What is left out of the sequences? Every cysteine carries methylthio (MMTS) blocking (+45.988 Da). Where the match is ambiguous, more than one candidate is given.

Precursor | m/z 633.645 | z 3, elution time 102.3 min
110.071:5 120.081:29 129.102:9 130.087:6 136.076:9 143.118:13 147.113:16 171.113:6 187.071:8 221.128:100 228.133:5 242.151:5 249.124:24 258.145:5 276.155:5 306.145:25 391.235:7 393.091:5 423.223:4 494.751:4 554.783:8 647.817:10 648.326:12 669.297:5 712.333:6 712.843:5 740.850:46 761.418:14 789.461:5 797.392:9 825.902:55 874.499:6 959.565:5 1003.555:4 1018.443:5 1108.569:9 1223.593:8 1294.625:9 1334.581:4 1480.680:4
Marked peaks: a2 = 221.128, y15^2 = 825.902, y13^2 = 740.850, imm F = 120.081, b3 = 306.145, b2 = 249.124, y1 = 147.113, internal-GL-CO = 143.118, y11^2 = 647.817, y11 = 1294.625, y14^2 = 797.392, y1-H2O = 129.102, y9 = 1108.569, y10 = 1223.593, y9^2 = 554.783, internal-GE = 187.071, internal-GL = 171.113, y12^2 = 712.333, y1-NH3 = 130.087, y2 = 276.155, internal-ADCG = 393.091, y6 = 789.461, internal-GLG = 228.133, y8 = 959.565, y2-H2O = 258.145, y3 = 423.223, y13 = 1480.680
Proposed peptide: TFGLGEADCGLRPLFEK
Probability correct: 99%
PTMs: only the fixed ones
Elemental formula: C84H131N21O25S2
Theoretical neutral mass: 1897.9066 Da
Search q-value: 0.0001
Order not fixed by the main ion series: T1-F2, G10-L11, R12-L14

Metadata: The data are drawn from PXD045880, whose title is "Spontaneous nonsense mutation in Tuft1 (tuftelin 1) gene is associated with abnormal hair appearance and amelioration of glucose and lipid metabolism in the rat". The sample comes from Rattus norvegicus. Proteins were cut into peptides with trypsin. Acquisition details: instrument Orbitrap Exploris 480, fragmentation HCD.